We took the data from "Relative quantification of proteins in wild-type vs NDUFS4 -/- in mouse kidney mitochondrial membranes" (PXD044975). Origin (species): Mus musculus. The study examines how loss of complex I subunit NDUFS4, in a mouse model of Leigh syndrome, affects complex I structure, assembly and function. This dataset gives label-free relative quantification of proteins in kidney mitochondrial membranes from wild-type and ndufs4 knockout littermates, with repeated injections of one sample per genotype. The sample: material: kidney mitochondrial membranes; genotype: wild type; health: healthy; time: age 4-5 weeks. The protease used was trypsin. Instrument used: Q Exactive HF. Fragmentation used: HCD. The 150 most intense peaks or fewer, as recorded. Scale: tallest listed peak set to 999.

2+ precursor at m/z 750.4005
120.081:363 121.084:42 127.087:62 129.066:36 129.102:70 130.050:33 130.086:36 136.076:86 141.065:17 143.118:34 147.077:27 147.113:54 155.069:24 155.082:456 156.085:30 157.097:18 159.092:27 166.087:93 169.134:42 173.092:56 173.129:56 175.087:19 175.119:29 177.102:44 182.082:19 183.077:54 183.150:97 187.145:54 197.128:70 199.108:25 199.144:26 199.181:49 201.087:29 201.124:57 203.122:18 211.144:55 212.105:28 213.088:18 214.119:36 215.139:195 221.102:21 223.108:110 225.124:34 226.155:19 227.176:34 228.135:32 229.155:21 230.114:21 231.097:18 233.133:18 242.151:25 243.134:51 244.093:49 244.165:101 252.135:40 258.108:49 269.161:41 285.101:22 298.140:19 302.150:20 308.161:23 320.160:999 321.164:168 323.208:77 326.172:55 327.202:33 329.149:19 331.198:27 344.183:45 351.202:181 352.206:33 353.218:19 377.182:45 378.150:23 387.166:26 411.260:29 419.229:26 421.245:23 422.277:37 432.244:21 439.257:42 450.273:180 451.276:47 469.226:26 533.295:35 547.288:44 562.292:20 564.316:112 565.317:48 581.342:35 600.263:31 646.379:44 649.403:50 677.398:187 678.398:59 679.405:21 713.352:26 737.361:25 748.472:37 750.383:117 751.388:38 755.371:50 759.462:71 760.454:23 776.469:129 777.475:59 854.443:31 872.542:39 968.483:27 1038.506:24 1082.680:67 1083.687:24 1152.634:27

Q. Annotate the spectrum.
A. {"166.087": "y1", "223.108": "y2", "320.160": "y3", "419.229": "y4", "201.087": "b2", "258.108": "b3", "755.371": "b8", "854.443": "b9", "968.483": "b10", "302.150": "y3-H2O", "183.077": "b2-H2O", "387.166": "b4-H2O", "737.361": "b8-H2O", "173.092": "a2", "230.114": "a3", "252.135": "int. PPG", "327.202": "int. VNI", "351.202": "int. PPGV", "353.218": "int. PGVV", "450.273": "int. PPGVV", "564.316": "int. PPGVVN", "120.081": "immonium F", "121.084": "immonium F isotope", "321.164": "y3 isotope", "352.206": "int. PPGV isotope", "451.276": "int. PPGVV isotope", "565.317": "int. PPGVVN isotope"}

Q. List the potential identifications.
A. EAGFPPGVVNIVPGF, probability 99%

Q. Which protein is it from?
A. Aldehyde dehydrogenase, mitochondrial (Aldh2, P47738), residues 229 to 243.

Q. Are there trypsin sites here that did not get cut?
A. The peptide contains none.

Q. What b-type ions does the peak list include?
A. b2, b3, b8, b9 and b10.

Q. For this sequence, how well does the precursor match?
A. The calculated m/z equals 750.3983; accordingly, the error equals +3.0 ppm.